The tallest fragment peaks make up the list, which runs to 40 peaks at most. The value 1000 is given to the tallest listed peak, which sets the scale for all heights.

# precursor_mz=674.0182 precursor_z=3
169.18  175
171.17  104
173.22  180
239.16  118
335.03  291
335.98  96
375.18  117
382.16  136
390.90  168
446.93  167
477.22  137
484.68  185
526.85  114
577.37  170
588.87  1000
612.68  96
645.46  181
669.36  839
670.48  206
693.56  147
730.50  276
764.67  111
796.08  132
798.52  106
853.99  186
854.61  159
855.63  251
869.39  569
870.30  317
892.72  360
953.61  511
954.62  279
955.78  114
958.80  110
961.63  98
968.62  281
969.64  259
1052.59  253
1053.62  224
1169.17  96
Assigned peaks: 669.36 is y5, 798.52 is y6 +E, 869.39 is y7 +A, 968.62 is y8 +V, 484.68 is y8++, 854.61 is b8, 953.61 is b9 +V, 477.22 is b9++, 1052.59 is b10 +V, 526.85 is b10++, 169.18 is a2, 670.48 is y5 isotope, 870.30 is y7 isotope, 954.62 is b9 isotope
Matches:
1. VPGILVDC(+57.02)VVVAEPEMHR (confidence 0.90)
Mods: carbamidomethylation on C8
Monoisotopic mass: 2019.0282 Da
Matched intensity: 44%
Bond coverage: 6 of 17
Precursor neutral mass: 2019.033 Da

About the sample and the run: The sample analysed here came from Methylorubrum extorquens PA1. The sample: strain: PA1; material: bacterial cells. Protease for the digest: trypsin. Instrument used: Orbitrap Fusion. Fragmentation used: HCD. The fragment scans are low resolution (about ±0.5 m/z).